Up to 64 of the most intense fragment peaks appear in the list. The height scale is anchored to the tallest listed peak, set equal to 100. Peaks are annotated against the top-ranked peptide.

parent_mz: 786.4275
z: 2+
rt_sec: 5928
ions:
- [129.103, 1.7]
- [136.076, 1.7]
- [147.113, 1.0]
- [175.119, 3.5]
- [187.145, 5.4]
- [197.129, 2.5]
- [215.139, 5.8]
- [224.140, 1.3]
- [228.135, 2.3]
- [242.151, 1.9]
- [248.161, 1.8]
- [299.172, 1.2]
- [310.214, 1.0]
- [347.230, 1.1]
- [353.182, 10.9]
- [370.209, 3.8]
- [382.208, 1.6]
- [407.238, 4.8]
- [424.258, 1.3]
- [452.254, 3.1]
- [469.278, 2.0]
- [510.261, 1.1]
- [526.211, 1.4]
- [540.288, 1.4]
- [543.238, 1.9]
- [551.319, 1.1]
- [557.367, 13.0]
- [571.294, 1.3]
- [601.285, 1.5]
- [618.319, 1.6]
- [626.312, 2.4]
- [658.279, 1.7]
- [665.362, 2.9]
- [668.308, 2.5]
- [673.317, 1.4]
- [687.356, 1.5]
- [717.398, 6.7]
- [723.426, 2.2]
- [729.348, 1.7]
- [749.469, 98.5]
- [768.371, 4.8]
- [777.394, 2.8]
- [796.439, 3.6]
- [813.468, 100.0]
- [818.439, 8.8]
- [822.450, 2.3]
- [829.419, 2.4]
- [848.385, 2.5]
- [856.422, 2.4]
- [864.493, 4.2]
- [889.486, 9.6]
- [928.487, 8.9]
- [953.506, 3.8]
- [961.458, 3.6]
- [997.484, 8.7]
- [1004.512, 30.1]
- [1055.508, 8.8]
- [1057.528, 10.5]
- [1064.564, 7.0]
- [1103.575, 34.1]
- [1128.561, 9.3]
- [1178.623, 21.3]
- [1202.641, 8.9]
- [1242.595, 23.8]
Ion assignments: 129.10 (y1-18), 147.11 (y1), 224.14 (b2-18), 242.15 (b2), 248.16 (y2), 310.21 (internal PLV), 347.23 (y3), 353.18 (b3-17), 370.21 (b3), 452.25 (b4-17), 469.28 (b4), 551.32 (b5-17), 557.37 (y5), 665.36 (b6-18), 717.40 (y6), 818.44 (y7), 889.49 (y8), 997.48 (b9-18), 1004.51 (y9), 1103.58 (y10), 1202.64 (y11)
Likeliest peptide: QLQVVDATC(cam)PLVTK
Confidence: near certain, 99%
Calculated monoisotopic mass: 1570.8389 Da | Precursor mass error: +1.0 ppm | Explained intensity: 29% | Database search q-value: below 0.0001 | Observed mass: 1570.840 Da | Order not fixed by the main ion series: Q1-L2, P10-L11

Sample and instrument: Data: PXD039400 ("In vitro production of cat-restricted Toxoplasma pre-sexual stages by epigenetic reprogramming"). The study covers Homo sapiens and Toxoplasma gondii RH. The sample: strain: RH AP2XII-1 mAID / AP2XI-2 mAID; material: infected human foreskin fibroblast cells; genotype: AP2XII-1 and AP2XI-2 conditional double knockdown (auxin-inducible degron); treatment: indole-3-acetic acid (AP2 depletion); time: 48 h; medium: DMEM with 10% fetal bovine serum. Digestion of the proteins employed trypsin. The spectra were recorded on Q Exactive HF.